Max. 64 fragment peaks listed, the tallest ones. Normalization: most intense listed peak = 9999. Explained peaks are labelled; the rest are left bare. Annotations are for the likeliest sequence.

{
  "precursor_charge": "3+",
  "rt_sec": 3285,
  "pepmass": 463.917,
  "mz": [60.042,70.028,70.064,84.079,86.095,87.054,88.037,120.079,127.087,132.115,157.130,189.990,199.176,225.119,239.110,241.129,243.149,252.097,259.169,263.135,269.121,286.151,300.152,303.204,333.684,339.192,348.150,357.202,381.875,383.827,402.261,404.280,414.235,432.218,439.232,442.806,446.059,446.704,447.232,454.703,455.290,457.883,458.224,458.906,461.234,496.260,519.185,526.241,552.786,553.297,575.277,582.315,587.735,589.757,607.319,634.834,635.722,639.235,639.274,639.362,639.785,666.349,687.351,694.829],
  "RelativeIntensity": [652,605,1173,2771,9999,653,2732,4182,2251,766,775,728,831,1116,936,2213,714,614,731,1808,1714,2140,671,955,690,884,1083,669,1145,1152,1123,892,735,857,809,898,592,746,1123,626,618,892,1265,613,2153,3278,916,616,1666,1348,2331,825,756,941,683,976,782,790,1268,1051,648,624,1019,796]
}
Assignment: no confident match

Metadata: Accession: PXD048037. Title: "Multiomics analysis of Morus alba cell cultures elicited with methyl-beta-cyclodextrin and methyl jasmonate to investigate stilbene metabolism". The sample comes from Morus alba. Sample conditions: material: suspension culture cells; extract: total protein, phenol extraction, tryptic digest. Protein digestion was performed with trypsin. Spectra were acquired by CID fragmentation; the instrument was 6550 iFunnel Q-TOF LC/MS.